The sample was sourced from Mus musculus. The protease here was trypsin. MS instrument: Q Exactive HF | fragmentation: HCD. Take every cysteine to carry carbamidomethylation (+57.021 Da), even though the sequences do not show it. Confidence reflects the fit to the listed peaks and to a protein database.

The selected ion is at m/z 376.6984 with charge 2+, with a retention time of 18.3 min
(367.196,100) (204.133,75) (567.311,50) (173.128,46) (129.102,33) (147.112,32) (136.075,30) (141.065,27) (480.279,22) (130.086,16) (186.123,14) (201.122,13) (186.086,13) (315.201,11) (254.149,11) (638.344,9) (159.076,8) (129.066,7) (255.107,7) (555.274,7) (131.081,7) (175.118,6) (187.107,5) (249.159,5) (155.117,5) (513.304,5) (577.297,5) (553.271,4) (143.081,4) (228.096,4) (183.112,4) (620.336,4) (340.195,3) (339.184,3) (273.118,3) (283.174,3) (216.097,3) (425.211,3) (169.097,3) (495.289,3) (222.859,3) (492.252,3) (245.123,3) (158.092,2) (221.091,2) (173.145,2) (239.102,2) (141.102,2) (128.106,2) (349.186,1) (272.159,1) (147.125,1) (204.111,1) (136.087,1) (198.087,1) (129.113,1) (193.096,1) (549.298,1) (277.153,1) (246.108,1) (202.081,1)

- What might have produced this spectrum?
  GGASIYGK (99%)

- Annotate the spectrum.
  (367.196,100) [y3+] (204.133,75) [y2+] (567.311,50) [y5+] (173.128,46) [int SI-CO] (129.102,33) [y1-H2O+] (147.112,32) [y1+] (136.075,30) [imm(Y)] (141.065,27) [int AS-H2O] (480.279,22) [y4+] (130.086,16) [y1-NH3+] (186.123,14) [y2-H2O+] (201.122,13) [int SI] (186.086,13) [b3+] (315.201,11) [none] (254.149,11) [int ASI-H2O] (638.344,9) [y6+] (159.076,8) [int AS] (129.066,7) [int GA] (255.107,7) [b4-H2O+] (555.274,7) [none] (131.081,7) [int AS-CO] (175.118,6) [none] (187.107,5) [y2-NH3+] (249.159,5) [int IY-CO] (155.117,5) [none] (513.304,5) [none] (577.297,5) [none] (553.271,4) [none] (143.081,4) [none] (228.096,4) [none] (183.112,4) [int SI-H2O] (620.336,4) [y6-H2O+] (340.195,3) [none] (339.184,3) [y7-H2O++] (273.118,3) [b4+] (283.174,3) [none] (216.097,3) [int GAS] (425.211,3) [none] (169.097,3) [none] (495.289,3) [none] (222.859,3) [none] (492.252,3) [none] (245.123,3) [a4+] (158.092,2) [a3+] (221.091,2) [int YG] (173.145,2) [none] (239.102,2) [none] (141.102,2) [none] (128.106,2) [none] (349.186,1) [y3-H2O+] (272.159,1) [int ASI] (147.125,1) [none] (204.111,1) [none] (136.087,1) [none] (198.087,1) [int GAS-H2O] (129.113,1) [none] (193.096,1) [int YG-CO] (549.298,1) [y5-H2O+] (277.153,1) [int IY] (246.108,1) [none] (202.081,1) [none]

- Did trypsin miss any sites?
  No missed cleavages.

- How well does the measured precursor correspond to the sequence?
  We calculate m/z 376.7005, so the error is -5.6 ppm.